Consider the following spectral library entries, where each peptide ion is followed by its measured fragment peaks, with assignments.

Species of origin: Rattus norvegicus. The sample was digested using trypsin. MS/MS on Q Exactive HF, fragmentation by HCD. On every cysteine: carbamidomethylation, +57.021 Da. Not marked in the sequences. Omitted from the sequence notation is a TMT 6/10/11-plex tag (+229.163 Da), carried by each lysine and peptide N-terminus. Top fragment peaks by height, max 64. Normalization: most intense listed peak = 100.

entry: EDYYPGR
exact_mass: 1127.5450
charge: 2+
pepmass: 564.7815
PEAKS
110.07,10
112.09,7 = imm(R-NH3)
115.09,4
116.07,4
133.04,5
136.08,12 = imm(Y)
158.09,8 = y1-NH3
175.12,25 = y1
175.16,4
221.10,4
230.17,34 = whole tag
248.18,9
249.10,5
273.21,8
301.21,7
304.31,8
306.12,3
312.17,13 = y3-NH3
318.12,3
376.27,9
377.21,4
414.29,3
421.29,3
459.31,9
474.24,15 = b2
492.26,4 = y4
493.27,6
500.24,6
500.32,100
518.80,3
523.31,7
524.80,4
532.32,88
533.81,5
541.32,7
542.34,6
577.32,4
605.32,3
637.30,9 = b3
655.32,10 = y5
655.97,3
693.13,5
706.41,4
751.42,3
770.34,3 = y6
772.37,5 = a4
793.44,5
800.36,9 = b4
827.37,4
841.49,4
842.49,6
844.52,3
881.40,6
896.90,3
898.44,4
899.42,3
906.50,4
907.49,6
953.46,3
969.47,8
970.46,19
971.46,25
973.46,12
974.44,5
Chance of being right: 0.95